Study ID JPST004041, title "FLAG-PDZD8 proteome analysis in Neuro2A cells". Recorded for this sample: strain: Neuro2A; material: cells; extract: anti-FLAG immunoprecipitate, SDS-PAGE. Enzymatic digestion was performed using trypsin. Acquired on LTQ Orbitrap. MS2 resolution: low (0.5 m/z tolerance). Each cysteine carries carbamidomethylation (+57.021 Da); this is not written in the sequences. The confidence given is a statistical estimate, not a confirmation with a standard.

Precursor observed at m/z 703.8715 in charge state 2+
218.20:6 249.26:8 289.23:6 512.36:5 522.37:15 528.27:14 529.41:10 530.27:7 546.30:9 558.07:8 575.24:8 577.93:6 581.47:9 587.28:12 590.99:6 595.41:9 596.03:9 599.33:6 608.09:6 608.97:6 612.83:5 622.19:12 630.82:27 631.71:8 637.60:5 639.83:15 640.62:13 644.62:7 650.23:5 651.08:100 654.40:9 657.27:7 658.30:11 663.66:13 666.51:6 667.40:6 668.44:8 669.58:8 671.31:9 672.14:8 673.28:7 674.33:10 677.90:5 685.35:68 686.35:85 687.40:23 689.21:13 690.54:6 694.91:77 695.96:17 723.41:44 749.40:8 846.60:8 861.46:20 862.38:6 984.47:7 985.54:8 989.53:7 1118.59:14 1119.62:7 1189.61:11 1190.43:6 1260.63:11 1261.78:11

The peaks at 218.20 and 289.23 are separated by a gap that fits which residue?
The observed gap, 71.03, agrees with the residue mass of alanine (A), 71.04.

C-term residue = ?
That is lysine (K).

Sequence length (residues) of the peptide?
Residues: 12.

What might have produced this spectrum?
YLKRGNEQEAAK [0.99]

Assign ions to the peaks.
694.91 = prec-18^2+; 630.82 = b11^2+; 861.46 = b7; 528.27 = y5-18; 1118.59 = b9; 1189.61 = b10; 1260.63 = b11; 658.30 = y6-17; 595.41 = b10^2+; 546.30 = y5; 249.26 = a2; 846.60 = y8; 985.54 = y9-17; 984.47 = y9-18; 989.53 = b8; 1119.62 = b9 iso1; 657.27 = y6-18; 1190.43 = b10 iso1; 289.23 = y3; 218.20 = y2; 862.38 = b7 iso1

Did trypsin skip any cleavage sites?
It contains 2, located after K3 and R4.

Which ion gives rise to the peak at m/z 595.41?
The ion b10^2+ gives the peak at m/z 595.41; it corresponds to the first 10 residues (YLKRGNEQEA), charge 2+.

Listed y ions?
y2, y3, y5 and y8.

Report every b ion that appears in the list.
b7, b8, b9, b10 and b11.